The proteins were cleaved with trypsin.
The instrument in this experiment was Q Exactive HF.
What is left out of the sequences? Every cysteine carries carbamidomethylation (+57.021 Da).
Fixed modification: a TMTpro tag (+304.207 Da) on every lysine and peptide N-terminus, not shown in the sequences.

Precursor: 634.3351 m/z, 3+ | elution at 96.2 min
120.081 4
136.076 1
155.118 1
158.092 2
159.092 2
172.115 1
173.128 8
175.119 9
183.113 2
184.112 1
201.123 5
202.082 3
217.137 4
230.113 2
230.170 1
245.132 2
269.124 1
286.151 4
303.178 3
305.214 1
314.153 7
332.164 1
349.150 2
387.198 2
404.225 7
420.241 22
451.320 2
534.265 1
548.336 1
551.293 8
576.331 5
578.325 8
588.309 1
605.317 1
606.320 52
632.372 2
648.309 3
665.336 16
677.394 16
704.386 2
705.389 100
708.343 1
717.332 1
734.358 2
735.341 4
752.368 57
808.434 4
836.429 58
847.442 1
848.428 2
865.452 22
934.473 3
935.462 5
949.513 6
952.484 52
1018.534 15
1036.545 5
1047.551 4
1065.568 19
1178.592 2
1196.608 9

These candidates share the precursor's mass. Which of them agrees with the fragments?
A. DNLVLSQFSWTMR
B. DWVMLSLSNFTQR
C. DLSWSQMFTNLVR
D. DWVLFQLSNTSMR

The peptide is DWVMLSLSNFTQR (B). The matched b and y ions number 2 for A, 16 for B, 2 for C and 5 for D.

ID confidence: firm
Labelled peaks: 120.08 [imm. F], 158.09 [y1-NH3], 159.09 [imm. W], 173.13 [int. LS-CO], 175.12 [y1], 183.11 [int. LS-H2O], 201.12 [int. LS], 202.08 [int. SN], 217.14 [int. ML-CO], 230.11 [int. TQ], 245.13 [int. ML], 286.15 [y2-NH3], 303.18 [y2], 305.21 [tag ion], 314.15 [int. MLS-H2O], 332.16 [int. MLS], 349.15 [int. SNF], 387.20 [y3-NH3], 404.23 [y3], 420.24 [b1], 534.27 [y4-NH3], 551.29 [y4], 578.33 [a2], 588.31 [b2-H2O], 606.32 [b2], 648.31 [y5-NH3], 665.34 [y5], 677.39 [a3], 705.39 [b3], 734.36 [y6-H2O], 735.34 [y6-NH3], 752.37 [y6], 808.43 [a4], 836.43 [b4], 847.44 [y7-H2O], 848.43 [y7-NH3], 865.45 [y7], 934.47 [y8-H2O], 935.46 [y8-NH3], 949.51 [b5], 952.48 [y8], 1018.53 [b6-H2O], 1036.55 [b6], 1047.55 [y9-H2O], 1065.57 [y9], 1178.59 [y10-H2O], 1196.61 [y10]